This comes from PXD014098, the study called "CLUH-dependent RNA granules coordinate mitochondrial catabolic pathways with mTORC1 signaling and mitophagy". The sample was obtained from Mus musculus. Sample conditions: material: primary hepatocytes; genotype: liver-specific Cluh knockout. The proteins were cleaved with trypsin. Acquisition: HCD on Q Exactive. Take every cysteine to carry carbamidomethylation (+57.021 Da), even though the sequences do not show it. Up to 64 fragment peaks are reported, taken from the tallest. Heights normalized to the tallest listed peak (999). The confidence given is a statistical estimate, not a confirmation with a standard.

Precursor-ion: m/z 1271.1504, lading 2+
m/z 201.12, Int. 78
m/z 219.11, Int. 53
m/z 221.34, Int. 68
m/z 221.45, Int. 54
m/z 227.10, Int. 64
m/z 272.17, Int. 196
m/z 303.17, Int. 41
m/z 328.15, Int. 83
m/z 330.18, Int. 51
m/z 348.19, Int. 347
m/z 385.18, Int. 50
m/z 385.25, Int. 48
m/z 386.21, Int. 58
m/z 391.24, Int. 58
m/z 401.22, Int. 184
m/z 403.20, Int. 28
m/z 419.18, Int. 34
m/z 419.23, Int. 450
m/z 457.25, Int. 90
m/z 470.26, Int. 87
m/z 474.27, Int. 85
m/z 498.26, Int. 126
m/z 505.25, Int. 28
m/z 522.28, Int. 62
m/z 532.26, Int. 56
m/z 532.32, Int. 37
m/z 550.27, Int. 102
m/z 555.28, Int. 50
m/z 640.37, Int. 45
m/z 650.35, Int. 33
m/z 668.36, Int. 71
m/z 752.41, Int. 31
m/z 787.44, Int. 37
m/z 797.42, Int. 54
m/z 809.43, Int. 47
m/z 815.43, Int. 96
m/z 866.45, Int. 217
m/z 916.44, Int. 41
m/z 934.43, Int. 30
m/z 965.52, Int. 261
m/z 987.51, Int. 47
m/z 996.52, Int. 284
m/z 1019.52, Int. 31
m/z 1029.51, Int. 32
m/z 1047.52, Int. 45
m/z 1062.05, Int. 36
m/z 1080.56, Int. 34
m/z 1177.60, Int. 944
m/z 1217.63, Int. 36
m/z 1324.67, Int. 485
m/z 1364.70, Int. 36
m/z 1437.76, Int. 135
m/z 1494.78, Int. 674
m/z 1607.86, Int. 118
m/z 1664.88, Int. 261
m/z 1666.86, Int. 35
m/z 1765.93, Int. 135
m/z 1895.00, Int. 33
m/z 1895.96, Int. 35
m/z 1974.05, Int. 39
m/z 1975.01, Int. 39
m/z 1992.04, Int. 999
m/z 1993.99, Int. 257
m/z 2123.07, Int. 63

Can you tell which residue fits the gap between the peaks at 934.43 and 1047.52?
The observed gap, 113.09, agrees with the residue mass of leucine or isoleucine (L/I), 113.08.

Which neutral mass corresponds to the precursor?
Neutral mass = 2 × (m/z − 1.00728) = 2540.286 Da.

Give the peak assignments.
272.17 y2 +PR
385.25 y3 +L
532.32 y4 +F
752.41 y6 +GY
809.43 y7 +G
866.45 y8 +G
965.52 y9 +V
1080.56 y10 +D
1177.60 y11 +P
1324.67 y12 +F
1437.76 y13 +L
1494.78 y14 +G
1607.86 y15 +I
1664.88 y16 +G
1765.93 y17 +T
1992.04 y19 +PE
996.52 y19^2
2123.07 y20 +M
1062.05 y20^2
201.12 b2 +SL
348.19 b3 +F
419.23 b4 +A
550.27 b5 +M
934.43 b9
1047.52 b10 +I
1217.63 b12 +GL
1364.70 b13 +F
1975.01 y19-NH3
987.51 y19-H2O^2
330.18 b3-H2O
401.22 b4-H2O
532.26 b5-H2O
1029.51 b10-H2O
391.24 a4
522.28 a5
1019.52 a10
219.11 int(FA)
227.10 int(PE)
328.15 int(PET)
385.18 int(PETG)
498.26 int(PETGI)
555.28 int(PETGIG)

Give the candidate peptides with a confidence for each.
SLFAMPETGIGLFPDVGGGYFLPR
Certainty: 99%

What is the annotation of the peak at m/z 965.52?
At m/z 965.52 the ion is y9, which denotes the last 9 residues (VGGGYFLPR), charge 1+.

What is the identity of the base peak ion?
It is y19 at m/z 1992.04: the last 19 residues (PETGIGLFPDVGGGYFLPR), charge 1+.